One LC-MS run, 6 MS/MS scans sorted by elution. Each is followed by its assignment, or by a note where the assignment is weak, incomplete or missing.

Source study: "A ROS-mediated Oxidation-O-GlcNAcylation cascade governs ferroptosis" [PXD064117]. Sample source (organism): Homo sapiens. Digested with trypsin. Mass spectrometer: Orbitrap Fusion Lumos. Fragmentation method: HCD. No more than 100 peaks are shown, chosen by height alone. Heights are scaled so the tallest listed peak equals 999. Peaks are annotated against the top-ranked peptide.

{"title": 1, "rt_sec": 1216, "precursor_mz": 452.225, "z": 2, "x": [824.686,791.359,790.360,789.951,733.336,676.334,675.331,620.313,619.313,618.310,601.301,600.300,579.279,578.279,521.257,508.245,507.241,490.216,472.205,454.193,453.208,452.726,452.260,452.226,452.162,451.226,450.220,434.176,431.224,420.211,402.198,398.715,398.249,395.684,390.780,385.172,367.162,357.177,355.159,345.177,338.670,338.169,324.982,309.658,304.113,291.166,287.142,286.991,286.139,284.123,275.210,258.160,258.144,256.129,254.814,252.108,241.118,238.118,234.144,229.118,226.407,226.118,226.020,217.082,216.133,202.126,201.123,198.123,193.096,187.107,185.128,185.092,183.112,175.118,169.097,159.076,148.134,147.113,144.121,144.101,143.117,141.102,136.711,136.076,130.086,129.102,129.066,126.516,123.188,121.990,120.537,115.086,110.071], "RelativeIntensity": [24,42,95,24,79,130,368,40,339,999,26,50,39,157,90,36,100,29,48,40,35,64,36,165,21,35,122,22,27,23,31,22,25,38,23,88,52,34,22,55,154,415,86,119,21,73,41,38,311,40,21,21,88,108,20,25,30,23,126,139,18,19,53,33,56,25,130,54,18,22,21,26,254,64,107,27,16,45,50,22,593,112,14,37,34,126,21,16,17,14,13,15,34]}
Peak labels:
ion	m/z
y1	147.113
y2	234.144
y3	420.211
y4	507.241
y5	578.279
y6	675.331
y6++	338.169
y7	790.360
y7++	395.684
b2	229.118
y1-H2O	129.102
y1-NH3	130.086
y2-H2O	216.133
y3-H2O	402.198
y4-NH3	490.216
a2	201.123
precursor++	452.226
PAS-H2O internal	238.118
PAS internal	256.129
DPA internal	284.123
a2 iso1	202.126
y6++ iso1	338.670
precursor++ iso1	452.726
y4 iso1	508.245
y5 iso1	579.279
y6 iso1	676.334
y7 iso1	791.359
Proposed sequence: IDPASE(cam)SK [65%] / ID(cam)PASESK [5%]
The doubt is over which residue is modified.

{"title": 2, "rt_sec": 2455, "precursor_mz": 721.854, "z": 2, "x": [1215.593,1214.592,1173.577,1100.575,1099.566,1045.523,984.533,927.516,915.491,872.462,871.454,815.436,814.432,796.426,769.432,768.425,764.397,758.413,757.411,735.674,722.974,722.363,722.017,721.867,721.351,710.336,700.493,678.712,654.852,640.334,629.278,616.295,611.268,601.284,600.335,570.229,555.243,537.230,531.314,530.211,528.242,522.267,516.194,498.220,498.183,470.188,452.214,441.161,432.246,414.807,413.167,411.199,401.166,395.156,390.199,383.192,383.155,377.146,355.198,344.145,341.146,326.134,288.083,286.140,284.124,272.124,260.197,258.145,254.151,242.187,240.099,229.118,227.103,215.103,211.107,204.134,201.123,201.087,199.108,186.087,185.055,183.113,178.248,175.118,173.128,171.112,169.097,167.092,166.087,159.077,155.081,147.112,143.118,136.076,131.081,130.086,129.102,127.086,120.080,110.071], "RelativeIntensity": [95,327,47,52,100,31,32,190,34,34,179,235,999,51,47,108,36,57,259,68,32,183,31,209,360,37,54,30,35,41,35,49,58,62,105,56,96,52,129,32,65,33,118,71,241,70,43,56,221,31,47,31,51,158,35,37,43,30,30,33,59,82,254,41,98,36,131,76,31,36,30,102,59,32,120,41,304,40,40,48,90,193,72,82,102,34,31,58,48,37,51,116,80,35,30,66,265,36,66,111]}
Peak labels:
ion	m/z
y1	147.112
y2	260.197
y4	432.246
y5	531.314
y7	757.411
y8	814.432
y9	927.516
y10	1099.566
y11	1214.592
b2	229.118
b3	344.145
b4	516.194
b5	629.278
y1-H2O	129.102
y1-NH3	130.086
y2-H2O	242.187
y8-H2O	796.426
b2-H2O	211.107
b3-H2O	326.134
b4-H2O	498.183
b5-H2O	611.268
a2	201.123
a5	601.284
GP-CO internal	127.086
LG-CO internal	143.118
GP internal	155.081
LG internal	171.112
PE-CO internal	199.108
VD internal	215.103
PE internal	227.103
D(cam)L-CO internal	258.145
VGD internal	272.124
GPE internal	284.124
D(cam)L internal	286.140
DD(cam) internal	288.083
GPEV internal	383.192
DD(cam)L internal	401.166
PEVGD internal	498.220
y7 iso1	758.413
y8 iso1	815.436
y10 iso1	1100.575
y11 iso1	1215.593
Proposed sequence: EVDD(cam)LGPEVGDIK [70%]

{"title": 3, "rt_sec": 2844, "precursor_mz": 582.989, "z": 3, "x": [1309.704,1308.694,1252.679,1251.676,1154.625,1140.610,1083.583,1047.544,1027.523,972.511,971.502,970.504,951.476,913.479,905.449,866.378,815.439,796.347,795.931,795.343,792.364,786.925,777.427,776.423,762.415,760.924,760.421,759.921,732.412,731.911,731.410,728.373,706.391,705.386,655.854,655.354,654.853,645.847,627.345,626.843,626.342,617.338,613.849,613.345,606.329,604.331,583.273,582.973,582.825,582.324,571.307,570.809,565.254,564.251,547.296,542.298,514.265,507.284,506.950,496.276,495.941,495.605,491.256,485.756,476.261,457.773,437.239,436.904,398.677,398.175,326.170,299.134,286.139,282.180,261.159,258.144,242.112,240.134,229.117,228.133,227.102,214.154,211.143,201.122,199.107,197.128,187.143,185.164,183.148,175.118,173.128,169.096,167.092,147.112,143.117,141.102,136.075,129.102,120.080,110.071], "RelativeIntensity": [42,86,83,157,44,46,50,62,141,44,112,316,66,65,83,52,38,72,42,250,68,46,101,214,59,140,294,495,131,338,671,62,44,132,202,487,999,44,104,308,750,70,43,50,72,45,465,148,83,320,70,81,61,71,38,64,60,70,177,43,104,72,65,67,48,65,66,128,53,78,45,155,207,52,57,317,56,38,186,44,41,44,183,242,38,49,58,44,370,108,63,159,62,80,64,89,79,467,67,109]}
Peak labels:
ion	m/z
y1	175.118
y5	491.256
y7	705.386
y8	776.423
y9	970.504
y9++	485.756
y10	1027.523
y10++	514.265
y11	1140.610
y11++	570.809
y12++	606.329
y13	1308.694
y13++	654.853
y15++	759.921
y15+++	506.950
b2	229.117
b3	326.170
b16++	786.925
y13-H2O++	645.847
y16-H2O++	815.439
a2	201.122
IPA internal	282.180
EPIP internal	437.239
imm. H	110.071
y15+++ iso1	507.284
y11++ iso1	571.307
y13++ iso1	655.354
y13++ iso2	655.854
y7 iso1	706.391
y15++ iso1	760.421
y15++ iso2	760.924
y8 iso1	777.427
y9 iso1	971.502
y9 iso2	972.511
y13 iso1	1309.704
Proposed sequence: VEPIPAIGH(cam)ATLGTASR [45%] / (cam)-VEPIPAIGHATLGTASR [15%] / VE(cam)PIPAIGHATLGTASR [10%]
The doubt is over which residue is modified.

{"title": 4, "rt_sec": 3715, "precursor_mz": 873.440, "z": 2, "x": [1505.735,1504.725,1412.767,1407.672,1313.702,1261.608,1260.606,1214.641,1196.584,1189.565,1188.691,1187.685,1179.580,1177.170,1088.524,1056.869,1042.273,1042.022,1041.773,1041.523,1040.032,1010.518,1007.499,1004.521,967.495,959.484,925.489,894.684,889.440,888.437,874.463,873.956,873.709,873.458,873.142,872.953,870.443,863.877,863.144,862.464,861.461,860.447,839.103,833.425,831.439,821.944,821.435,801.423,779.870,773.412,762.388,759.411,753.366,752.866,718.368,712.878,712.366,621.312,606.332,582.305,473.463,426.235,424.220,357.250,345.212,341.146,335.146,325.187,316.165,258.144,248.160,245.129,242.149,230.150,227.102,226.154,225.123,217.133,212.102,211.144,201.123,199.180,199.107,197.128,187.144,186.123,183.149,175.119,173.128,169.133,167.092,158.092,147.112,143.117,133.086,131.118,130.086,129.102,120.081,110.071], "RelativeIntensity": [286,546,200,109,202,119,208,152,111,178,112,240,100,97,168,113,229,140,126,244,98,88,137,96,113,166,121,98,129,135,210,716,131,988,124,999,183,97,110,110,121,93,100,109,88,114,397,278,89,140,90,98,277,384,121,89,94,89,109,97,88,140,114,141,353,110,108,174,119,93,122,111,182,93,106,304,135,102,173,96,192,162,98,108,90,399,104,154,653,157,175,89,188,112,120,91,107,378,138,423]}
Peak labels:
ion	m/z
y1	175.119
y6	773.412
y7	888.437
y8	959.484
y9	1088.524
y10	1189.565
y11	1260.606
y12	1407.672
y13	1504.725
y13++	752.866
b2	242.149
y1-NH3	158.092
b2-NH3	225.123
imm. F	120.081
y13++ iso1	753.366
y7 iso1	889.440
y11 iso1	1261.608
y13 iso1	1505.735
Proposed sequence: LQPFATEADVE(cam)EALR [35%] / LQPFATEADVEE(cam)ALR [35%]
The doubt is over which residue is modified.

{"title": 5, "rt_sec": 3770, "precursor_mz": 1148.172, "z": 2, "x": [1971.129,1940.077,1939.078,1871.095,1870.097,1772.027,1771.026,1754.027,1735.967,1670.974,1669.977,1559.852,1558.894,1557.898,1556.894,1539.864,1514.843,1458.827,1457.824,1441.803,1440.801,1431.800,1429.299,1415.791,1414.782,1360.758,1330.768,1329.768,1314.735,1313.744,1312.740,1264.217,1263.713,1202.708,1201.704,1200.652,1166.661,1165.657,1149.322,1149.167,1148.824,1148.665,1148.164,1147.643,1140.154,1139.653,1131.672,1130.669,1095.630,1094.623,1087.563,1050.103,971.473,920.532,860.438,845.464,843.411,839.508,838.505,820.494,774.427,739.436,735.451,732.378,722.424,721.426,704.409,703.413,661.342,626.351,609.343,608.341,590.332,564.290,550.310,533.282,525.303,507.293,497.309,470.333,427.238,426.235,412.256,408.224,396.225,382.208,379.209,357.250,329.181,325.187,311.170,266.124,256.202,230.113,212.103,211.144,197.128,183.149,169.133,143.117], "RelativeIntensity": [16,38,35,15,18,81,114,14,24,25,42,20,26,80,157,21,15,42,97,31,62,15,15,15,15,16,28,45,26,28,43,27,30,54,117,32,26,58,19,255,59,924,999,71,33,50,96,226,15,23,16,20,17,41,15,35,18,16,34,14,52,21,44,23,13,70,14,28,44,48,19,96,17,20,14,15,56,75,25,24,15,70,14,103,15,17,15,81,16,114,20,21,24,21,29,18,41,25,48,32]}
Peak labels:
ion	m/z
y3	357.250
y4	470.333
y6	735.451
y8	920.532
y10	1130.669
y11	1201.704
y12	1329.768
y13	1457.824
y14	1556.894
y15	1669.977
y16	1771.026
y17	1870.097
y18	1971.129
y19++	1050.103
b2	197.128
b3	325.187
b4	426.235
b5	525.303
b6	626.351
b7	739.436
b8	838.505
b10	1094.623
b11	1165.657
b18	1939.078
y12-NH3	1312.740
y13-NH3	1440.801
y14-NH3	1539.864
b4-H2O	408.224
b5-H2O	507.293
b6-H2O	608.341
b7-H2O	721.426
b8-H2O	820.494
a2	169.133
a5	497.309
precursor-NH3++	1139.653
precursor++	1148.164
PL-CO internal	183.149
PL internal	211.144
QT-H2O internal	212.103
QT internal	230.113
QH internal	266.124
VQT-H2O internal	311.170
VQT internal	329.181
HQL internal	379.209
PLGQ internal	396.225
PLGQH internal	533.282
PLGQHQ internal	661.342
b4 iso1	427.238
b6-H2O iso1	609.343
b7-H2O iso1	722.424
b8 iso1	839.508
b10 iso1	1095.630
y10 iso1	1131.672
precursor-NH3++ iso1	1140.154
precursor++ iso1	1148.665
precursor++ iso2	1149.167
b11 iso1	1166.661
y11 iso1	1202.708
y12-NH3 iso1	1313.744
y12 iso1	1330.768
y13-NH3 iso1	1441.803
y13 iso1	1458.827
y14 iso1	1557.898
y14 iso2	1558.894
y15 iso1	1670.974
y16 iso1	1772.027
y17 iso1	1871.095
b18 iso1	1940.077
Proposed sequence: PVQTVTIVQQAPLGQHQLPIK [90%]

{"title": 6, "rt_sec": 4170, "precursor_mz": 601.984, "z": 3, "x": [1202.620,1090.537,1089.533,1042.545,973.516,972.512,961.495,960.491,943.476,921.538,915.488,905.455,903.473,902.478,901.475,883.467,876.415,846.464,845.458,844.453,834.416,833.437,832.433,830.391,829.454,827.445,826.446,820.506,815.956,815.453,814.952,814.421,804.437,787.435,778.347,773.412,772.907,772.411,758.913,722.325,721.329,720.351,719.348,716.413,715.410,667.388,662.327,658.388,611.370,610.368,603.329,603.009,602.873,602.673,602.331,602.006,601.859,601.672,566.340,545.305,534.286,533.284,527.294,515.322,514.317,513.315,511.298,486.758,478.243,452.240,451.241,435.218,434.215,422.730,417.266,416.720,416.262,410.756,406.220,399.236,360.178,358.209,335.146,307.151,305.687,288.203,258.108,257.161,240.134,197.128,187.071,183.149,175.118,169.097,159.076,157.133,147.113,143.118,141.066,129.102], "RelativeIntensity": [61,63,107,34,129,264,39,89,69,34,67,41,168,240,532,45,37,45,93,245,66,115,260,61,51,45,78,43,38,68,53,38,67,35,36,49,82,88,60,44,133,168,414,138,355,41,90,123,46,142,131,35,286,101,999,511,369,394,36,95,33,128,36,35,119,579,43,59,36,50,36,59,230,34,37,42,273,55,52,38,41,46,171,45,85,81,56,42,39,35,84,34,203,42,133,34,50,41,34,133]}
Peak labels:
ion	m/z
y1	175.118
y2	288.203
y4	416.262
y8	960.491
y9	1089.533
y10	1202.620
b7	715.410
b7++	358.209
b8	844.453
b8++	422.730
y4-NH3	399.236
y7-NH3	830.391
y8-NH3	943.476
b2-H2O	240.134
b8-H2O	826.446
precursor++	902.478
y4 iso1	417.266
b7 iso1	716.413
b8-H2O iso1	827.445
b8 iso1	845.458
b8 iso2	846.464
y8 iso1	961.495
y9 iso1	1090.537
Proposed sequence: KEVTGSIQ(deam)LC(cam)RDAGIR [60%]